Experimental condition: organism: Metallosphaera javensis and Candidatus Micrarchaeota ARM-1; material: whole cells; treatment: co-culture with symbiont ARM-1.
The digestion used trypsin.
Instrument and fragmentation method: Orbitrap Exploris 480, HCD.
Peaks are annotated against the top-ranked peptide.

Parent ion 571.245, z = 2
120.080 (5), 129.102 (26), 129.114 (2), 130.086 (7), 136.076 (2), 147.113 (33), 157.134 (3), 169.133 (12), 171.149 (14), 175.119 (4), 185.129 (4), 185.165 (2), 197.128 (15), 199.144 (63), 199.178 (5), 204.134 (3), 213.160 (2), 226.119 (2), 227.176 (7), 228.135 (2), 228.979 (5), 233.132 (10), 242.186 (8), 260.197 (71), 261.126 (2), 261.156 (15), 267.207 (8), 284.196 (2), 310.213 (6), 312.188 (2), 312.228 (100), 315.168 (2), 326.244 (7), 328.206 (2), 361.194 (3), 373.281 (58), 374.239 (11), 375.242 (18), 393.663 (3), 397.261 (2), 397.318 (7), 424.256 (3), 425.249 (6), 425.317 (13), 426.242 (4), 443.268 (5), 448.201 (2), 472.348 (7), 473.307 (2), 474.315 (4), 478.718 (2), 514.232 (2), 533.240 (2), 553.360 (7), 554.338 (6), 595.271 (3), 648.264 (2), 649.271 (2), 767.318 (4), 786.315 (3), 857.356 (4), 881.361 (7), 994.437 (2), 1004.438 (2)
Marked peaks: 120.080 = immonium F, 129.102 = y1-H2O, 130.086 = y1-NH3, 147.113 = y1, 197.128 = b2-CH4SO, 204.134 = y2, 233.132 = a2, 261.126 = b2, 315.168 = y3-H2O, 448.201 = y4, 595.271 = y5, 767.318 = y7, 881.361 = y8, 994.437 = y9
Shortlist: {"M(+15.99)LNGDFDEGK": 0.90}
PTMs: oxidation on M1
Formula: C47H72N12O19S
Calculated monoisotopic mass: 1140.4757 Da
Matched intensity: 19%
Backbone bonds with an ion: 7 of 9
Observed mass: 1140.475 Da